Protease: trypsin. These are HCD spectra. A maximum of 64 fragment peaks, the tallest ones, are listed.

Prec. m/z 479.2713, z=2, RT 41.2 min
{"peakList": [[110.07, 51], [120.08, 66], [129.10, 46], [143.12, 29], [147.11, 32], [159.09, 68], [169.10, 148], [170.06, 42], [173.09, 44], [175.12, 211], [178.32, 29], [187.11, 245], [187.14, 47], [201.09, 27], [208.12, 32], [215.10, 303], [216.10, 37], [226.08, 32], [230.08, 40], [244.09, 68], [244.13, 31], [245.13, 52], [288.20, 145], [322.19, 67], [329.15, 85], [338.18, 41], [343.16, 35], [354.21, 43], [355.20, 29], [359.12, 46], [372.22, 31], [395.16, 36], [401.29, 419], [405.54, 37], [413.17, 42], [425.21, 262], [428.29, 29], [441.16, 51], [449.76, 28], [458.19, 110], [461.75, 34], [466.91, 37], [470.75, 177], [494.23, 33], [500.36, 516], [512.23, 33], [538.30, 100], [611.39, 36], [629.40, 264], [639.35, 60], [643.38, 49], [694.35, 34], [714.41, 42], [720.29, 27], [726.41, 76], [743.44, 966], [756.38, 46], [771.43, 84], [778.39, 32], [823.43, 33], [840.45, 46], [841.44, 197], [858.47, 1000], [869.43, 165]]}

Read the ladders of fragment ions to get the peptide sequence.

Given a precursor m/z of 479.2713 and a charge of 2+, the neutral mass equals 956.528 Da.

y ladder, starting at 19.018 for water plus a proton, read from the C-terminus:
y1 175.12: +156.10 = R
y2 288.20: +113.08 = L/I
y3 401.29: +113.09 = L/I
y4 500.36: +99.07 = V
y5 629.40: +129.04 = E
y6 743.44: +114.04 = N
y7 858.47: +115.03 = D
Going from the last y ion to the whole peptide (MH+): 99.07 = V

b series, read from the N-terminus, beginning at a proton (1.007):
b2 215.10: +214.09 = a gap consistent with D + V
b3 329.15: +114.05 = N
b4 458.19: +129.04 = E

The peptide comes out as VDNEVLLR, calculated mass 956.529 Da. The mass differences alone cannot distinguish L from I.

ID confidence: 99%
Peak labels: 175.12 (y1), 187.11 (a2), 215.10 (b2), 216.10 (int. NE-CO), 226.08 (int. NE-H2O), 230.08 (int. DN), 244.09 (int. NE), 288.20 (y2), 329.15 (b3), 343.16 (int. NEV), 359.12 (int. DNE), 372.22 (y6 2+), 401.29 (y3), 441.16 (b4-NH3), 458.19 (b4), 500.36 (y4), 611.39 (y5-H2O), 629.40 (y5), 726.41 (y6-NH3), 743.44 (y6), 840.45 (y7-H2O), 841.44 (y7-NH3), 858.47 (y7)
Likely also present: IAHLSDGTTISYR (3+), giving 322.19 (b3), 338.18 (y2), 425.21 (y3), 538.30 (y4), 639.35 (y5), 694.35 (b7)